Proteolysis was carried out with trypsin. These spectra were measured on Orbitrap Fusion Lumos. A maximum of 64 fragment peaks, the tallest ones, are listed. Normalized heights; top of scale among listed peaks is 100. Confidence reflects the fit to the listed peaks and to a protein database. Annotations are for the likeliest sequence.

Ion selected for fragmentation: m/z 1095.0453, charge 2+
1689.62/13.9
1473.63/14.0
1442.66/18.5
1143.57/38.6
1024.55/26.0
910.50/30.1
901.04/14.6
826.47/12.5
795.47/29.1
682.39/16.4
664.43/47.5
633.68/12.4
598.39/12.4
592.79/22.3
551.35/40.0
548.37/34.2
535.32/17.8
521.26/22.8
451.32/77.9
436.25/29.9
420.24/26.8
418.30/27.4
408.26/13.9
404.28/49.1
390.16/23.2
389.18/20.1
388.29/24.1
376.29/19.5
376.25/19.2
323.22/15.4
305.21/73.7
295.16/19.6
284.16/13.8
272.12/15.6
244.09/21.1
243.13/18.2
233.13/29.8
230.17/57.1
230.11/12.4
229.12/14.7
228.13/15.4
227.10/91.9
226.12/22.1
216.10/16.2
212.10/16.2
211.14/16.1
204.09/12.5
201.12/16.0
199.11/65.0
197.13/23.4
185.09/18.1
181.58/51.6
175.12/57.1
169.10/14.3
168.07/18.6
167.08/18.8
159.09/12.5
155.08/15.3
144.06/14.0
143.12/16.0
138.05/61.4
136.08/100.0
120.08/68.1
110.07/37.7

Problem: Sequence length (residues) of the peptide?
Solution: It has 15 residues.

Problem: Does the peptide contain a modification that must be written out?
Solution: Yes, the peptide bears a TMTpro tag on the N-terminus and carbamidomethylation on C7.

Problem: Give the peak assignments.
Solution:
ion	m/z
immonium F	120.08
immonium Y	136.08
y(2)	295.16
tag ion	305.21
a(1)	376.29
internal PEY	390.16
b(1)	404.28
y(4)	521.26
b(2)	551.35
b(3)	664.43
b(4)	795.47
b(5)	910.50
b(6)	1024.55
b(9)	1442.66

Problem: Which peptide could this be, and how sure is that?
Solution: (tmtpro)-VFIMDNC(cam)EELIPEYL
P(correct): 99%
Other candidates: none